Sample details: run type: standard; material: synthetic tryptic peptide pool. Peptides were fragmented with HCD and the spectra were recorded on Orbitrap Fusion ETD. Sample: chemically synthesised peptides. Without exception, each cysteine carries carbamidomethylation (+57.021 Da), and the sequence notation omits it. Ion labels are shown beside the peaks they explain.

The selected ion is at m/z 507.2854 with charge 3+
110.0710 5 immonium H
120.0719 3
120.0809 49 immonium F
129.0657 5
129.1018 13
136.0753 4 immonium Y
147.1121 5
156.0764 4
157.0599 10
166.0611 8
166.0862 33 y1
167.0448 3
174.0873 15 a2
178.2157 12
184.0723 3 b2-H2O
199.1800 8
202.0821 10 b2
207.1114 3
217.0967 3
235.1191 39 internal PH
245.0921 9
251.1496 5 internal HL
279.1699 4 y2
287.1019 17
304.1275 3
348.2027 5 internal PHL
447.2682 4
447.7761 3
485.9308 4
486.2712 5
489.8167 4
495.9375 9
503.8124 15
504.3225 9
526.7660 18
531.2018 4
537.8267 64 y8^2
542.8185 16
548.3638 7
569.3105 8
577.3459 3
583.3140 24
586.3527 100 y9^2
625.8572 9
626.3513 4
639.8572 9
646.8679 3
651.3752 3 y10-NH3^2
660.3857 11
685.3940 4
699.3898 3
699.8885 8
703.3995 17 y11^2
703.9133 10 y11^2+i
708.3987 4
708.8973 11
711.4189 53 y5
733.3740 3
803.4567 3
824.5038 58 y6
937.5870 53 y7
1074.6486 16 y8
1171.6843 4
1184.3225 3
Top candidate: NSFPHLLYRLLF
Confidence: 99%
Mods: none; Matched intensity: 63%; Order taken from the database: Y8-L10